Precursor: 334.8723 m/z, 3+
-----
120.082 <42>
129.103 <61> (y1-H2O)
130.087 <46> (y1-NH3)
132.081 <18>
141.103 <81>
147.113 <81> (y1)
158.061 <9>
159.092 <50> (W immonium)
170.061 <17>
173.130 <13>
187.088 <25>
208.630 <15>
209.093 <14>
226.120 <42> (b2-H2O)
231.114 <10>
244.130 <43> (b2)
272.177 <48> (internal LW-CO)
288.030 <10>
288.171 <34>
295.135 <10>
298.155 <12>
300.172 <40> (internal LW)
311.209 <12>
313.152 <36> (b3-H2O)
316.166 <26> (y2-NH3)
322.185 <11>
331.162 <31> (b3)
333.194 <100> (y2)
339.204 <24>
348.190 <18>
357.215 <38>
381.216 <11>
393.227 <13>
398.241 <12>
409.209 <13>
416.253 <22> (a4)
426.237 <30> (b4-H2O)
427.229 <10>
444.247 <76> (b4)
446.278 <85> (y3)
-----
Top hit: DKSIILWK
How sure: 0.99
Molecular formula: C48H79N11O12; Error: +4.1 ppm; Share of listed intensity explained: 63%; Cleavages seen: 6 of 7; Measured neutral mass: 1001.595 Da; Order taken from the database: D1-K2

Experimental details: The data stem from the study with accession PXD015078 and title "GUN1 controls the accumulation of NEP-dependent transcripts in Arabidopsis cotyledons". The analysed material came from Arabidopsis thaliana. Experimental condition: strain: Col-0; genotype: wild type; material: seedlings (cotyledons); treatment: none (no lincomycin); time: 6 days after sowing; extract: soluble protein fraction. Proteins were digested with trypsin. Instrument for these spectra: Q Exactive.